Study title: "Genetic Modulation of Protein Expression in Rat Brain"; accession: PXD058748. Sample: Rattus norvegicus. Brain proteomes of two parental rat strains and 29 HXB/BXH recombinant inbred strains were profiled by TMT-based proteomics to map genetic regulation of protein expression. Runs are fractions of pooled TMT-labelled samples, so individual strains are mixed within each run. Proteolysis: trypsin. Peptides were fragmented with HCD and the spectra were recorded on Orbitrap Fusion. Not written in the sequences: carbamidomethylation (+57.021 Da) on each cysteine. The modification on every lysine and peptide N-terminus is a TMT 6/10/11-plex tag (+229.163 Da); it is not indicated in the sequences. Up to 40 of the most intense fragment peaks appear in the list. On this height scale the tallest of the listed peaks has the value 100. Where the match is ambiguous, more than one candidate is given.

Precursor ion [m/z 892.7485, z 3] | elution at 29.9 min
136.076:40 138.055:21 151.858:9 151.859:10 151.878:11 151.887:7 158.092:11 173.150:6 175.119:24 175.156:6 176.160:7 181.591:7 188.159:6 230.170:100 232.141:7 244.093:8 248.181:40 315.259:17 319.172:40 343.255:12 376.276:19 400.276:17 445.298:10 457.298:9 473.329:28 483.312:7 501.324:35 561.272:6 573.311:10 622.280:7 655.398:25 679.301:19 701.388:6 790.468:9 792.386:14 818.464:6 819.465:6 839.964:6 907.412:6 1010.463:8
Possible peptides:
#1 IGTPGYSSGGGGGGSGYQDLGTSDSGR | 0.90
Mods: only the fixed ones
Calculated monoisotopic mass: 2675.2262 Da
Error: -1.0 ppm
Matched intensity: 68%
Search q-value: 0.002
Order taken from the database: P4-G5, S7-Q18, T22-D24
Interpreted peaks:
136.076 immonium Y
158.092 y1-NH3
175.119 y1
230.170 intact tag
232.141 y2
244.093 int QD
315.259 a1
319.172 y3
343.255 b1
400.276 b2
473.329 a3
483.312 b3-H2O
501.324 b3
622.280 y6
655.398 b5
679.301 y7
790.468 a6
792.386 y8
818.464 b6
819.465 b6 M+1
907.412 y9